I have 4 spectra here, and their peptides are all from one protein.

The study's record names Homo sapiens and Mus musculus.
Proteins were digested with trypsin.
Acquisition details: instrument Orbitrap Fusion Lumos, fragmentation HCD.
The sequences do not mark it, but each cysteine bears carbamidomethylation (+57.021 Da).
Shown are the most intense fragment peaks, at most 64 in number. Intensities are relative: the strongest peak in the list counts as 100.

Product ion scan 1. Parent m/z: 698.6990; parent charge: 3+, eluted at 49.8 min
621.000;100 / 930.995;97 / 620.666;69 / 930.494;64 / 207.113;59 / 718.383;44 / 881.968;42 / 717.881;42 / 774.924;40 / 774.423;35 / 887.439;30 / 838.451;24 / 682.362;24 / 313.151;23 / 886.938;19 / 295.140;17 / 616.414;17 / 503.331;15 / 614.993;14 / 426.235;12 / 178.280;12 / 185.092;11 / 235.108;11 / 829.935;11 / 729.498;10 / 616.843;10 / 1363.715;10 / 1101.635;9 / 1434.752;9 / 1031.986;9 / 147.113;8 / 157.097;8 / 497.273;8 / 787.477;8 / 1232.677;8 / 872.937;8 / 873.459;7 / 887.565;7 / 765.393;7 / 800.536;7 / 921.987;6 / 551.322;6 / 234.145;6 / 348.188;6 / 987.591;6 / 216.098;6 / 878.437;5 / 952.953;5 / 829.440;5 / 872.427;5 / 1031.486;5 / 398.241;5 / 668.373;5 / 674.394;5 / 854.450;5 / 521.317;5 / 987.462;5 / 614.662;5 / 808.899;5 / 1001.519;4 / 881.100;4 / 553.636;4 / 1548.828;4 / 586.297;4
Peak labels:
- y1 +K, 147.113
- y2 +S, 234.145
- y3 +N, 348.188
- y6 +RGL, 674.394
- y7 +L, 787.477
- y9 +SI, 987.591
- y10 +N, 1101.635
- y10^2+, 551.322
- y11 +M, 1232.677
- y11^2+, 616.843
- y12 +M, 1363.715
- y12^2+, 682.362
- y13 +A, 1434.752
- y13^2+, 717.881
- y14^2+ +L, 774.423
- y15^2+ +Q, 838.451
- y16^2+ +S, 881.968
- y17^2+ +P, 930.494
- y17^3+, 620.666
- b2 +AY, 235.108
- y15-H2O^2+, 829.440
- y15-NH3^2+, 829.935
- y16-NH3^2+, 873.459
- b15-NH3^2+, 808.899
- a2, 207.113
- int(PS-CO), 157.097
- int(PS), 185.092
- int(SQ), 216.098
- int(PSQ-H2O), 295.140
- int(PSQ), 313.151
- int(PSQL), 426.235
- int(PSQLA), 497.273
- y17^3+ 13C, 621.000
- y13^2+ 13C, 718.383
- y14^2+ 13C, 774.924
- y17^2+ 13C, 930.995
Peptide call: AYPSQLAMMNSILRGLNSK, high

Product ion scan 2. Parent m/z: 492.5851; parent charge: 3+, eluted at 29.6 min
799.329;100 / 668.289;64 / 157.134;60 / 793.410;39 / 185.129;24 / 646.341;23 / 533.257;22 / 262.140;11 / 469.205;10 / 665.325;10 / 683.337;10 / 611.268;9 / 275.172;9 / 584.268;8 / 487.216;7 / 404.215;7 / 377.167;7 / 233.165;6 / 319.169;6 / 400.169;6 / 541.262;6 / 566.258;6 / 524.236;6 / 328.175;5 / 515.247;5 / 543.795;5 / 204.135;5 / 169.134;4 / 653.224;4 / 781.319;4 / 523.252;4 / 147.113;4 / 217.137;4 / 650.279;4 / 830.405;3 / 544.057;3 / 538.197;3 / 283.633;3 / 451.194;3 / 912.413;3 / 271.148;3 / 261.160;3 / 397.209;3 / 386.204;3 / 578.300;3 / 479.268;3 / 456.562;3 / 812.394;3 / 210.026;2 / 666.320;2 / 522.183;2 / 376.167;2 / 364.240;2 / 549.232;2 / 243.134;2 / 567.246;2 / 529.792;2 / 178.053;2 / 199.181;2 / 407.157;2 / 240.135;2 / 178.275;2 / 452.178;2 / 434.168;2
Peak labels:
- y1 +K, 147.113
- y2 +G, 204.135
- y3 +A, 275.172
- y4 +E, 404.215
- y5 +E, 533.257
- y6 +L, 646.341
- y7 +F, 793.410
- y7^2+, 397.209
- b4, 487.216
- b5 +P, 584.268
- b6 +V, 683.337
- b7 +F, 830.405
- b12^2+, 665.325
- y4-H2O, 386.204
- y5-H2O, 515.247
- b2-H2O, 240.135
- b4-H2O, 469.205
- b5-H2O, 566.258
- b5-NH3, 567.246
- b5-H2O^2+, 283.633
- b7-H2O, 812.394
Peptide call: EKNDPVFLEEAGK, high
Further peaks fit a co-eluting peptide: ALMGSFDDK/2 at m/z 492.23, with b2 185.129, y2 262.140, y3 377.167, y4 524.236, y5 611.268, y6 668.289, y7 799.329, y8 912.413

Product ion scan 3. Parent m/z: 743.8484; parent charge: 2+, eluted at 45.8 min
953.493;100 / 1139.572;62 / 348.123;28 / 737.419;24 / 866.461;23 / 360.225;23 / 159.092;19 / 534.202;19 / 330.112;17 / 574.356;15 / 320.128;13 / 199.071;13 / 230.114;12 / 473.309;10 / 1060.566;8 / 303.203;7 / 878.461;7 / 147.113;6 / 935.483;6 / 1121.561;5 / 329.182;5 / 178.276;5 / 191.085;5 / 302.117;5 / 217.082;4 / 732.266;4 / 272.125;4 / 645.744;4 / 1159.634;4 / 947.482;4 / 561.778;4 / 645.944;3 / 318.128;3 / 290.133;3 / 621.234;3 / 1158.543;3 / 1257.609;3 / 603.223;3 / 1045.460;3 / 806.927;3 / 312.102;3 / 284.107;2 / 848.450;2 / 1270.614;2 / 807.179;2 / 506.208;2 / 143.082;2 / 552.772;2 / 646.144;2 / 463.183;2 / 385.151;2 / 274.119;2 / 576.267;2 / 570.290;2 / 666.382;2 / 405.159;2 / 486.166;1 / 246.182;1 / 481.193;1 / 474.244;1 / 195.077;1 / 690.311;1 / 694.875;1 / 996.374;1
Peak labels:
- y1 +K, 147.113
- y2 +V, 246.182
- y3 +G, 303.203
- y4 +G, 360.225
- y5 +I, 473.309
- y6 +T, 574.356
- y7 +Y, 737.419
- y8 +E, 866.461
- y9 +S, 953.493
- y10 +W, 1139.572
- y10^2+, 570.290
- y11 +M, 1270.614
- b2 +[Acetyl]-SS, 217.082
- b3 +M, 348.123
- b4 +W, 534.202
- b5 +S, 621.234
- y8-H2O, 848.450
- y9-H2O, 935.483
- y10-H2O, 1121.561
- y10-NH3^2+, 561.778
- b2-H2O, 199.071
- b3-H2O, 330.112
- b5-H2O, 603.223
- b6-H2O, 732.266
- b8-H2O, 996.374
- a3, 320.128
- a4, 506.208
- int(WS), 274.119
- int(MW-CO), 290.133
- int(MW), 318.128
- int(TIGG), 329.182
- int(SMW), 405.159
- int(SEYT), 481.193
- Imm-W, 159.092
Peptide call: [Acetyl]-SSMWSEYTIGGVK, high

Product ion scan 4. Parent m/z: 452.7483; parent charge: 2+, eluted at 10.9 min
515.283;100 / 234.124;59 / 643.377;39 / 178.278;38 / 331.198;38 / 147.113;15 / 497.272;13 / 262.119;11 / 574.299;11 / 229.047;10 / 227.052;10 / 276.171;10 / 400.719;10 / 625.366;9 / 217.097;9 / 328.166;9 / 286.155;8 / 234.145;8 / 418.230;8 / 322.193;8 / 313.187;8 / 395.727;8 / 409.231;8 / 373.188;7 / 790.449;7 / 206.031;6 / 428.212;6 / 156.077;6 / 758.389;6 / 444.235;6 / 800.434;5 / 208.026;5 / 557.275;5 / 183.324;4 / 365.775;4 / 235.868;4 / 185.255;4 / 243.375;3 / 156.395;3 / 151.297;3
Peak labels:
- y1 +K, 147.113
- y2 +S, 234.145
- y3 +P, 331.198
- y4 +S, 418.230
- y5 +P, 515.283
- y6 +K, 643.377
- y6^2+, 322.193
- y7 +F, 790.449
- y7^2+, 395.727
- b2 +NF, 262.119
- b5 +KPS, 574.299
- b7 +PS, 758.389
- y3-H2O, 313.187
- y5-H2O, 497.272
- y6-H2O, 625.366
- b3-NH3, 373.188
- b5-NH3, 557.275
- a2, 234.124
- parent-NH3^2+, 444.235
- int(FK), 276.171
Peptide call: NFKPSPSK, high

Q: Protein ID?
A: Fanconi anemia group J protein (BRIP1, Q9BX63, Homo sapiens).

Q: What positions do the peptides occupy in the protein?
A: SSMWSEYTIGGVK (2-14), AYPSQLAMMNSILRGLNSK (21-39), EKNDPVFLEEAGK (967-979), NFKPSPSK (1233-1240).

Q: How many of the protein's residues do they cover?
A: 53 of the 1249 residues, or 4%.